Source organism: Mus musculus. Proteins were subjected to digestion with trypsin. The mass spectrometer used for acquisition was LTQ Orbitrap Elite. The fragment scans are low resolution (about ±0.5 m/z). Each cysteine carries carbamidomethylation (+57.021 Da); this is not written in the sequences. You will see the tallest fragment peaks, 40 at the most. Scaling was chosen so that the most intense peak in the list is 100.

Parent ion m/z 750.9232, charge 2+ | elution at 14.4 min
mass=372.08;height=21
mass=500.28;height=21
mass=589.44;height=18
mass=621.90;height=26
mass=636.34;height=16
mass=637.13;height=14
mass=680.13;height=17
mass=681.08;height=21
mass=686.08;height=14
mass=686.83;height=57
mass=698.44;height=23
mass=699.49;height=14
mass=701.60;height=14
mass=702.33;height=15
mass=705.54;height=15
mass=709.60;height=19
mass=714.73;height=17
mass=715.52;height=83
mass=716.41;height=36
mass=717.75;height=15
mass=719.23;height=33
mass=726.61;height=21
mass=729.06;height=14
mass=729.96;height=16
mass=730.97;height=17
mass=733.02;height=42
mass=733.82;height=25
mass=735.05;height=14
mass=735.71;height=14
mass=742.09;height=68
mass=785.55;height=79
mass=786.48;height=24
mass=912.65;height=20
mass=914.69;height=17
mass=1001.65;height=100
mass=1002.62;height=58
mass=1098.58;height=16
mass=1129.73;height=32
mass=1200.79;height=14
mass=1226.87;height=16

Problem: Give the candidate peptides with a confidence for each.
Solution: ASAAAKSEPVSVQKK
Certainty: 99%
Other possibilities: none close

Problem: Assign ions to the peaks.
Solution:
1001.65	y9
715.52	y14++
785.55	y7
742.09	p-H2O++
1002.62	y9 isotope
1129.73	y10
786.48	y7 isotope
698.44	b8-H2O
500.28	b6
912.65	b10
589.44	y5
914.69	y8
636.34	y12++
1098.58	b12
1200.79	y11

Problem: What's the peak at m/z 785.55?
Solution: m/z: 785.55 | Ion: y7 | Description: the last 7 residues (PVSVQKK), charge 1+

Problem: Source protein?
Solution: PDZ and LIM domain 5 (Pdlim5, Q9CRA2), residues 84 to 98.

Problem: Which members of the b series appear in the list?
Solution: b6, b10 and b12.

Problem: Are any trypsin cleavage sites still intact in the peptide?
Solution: 2 left uncut: after K6 and K14.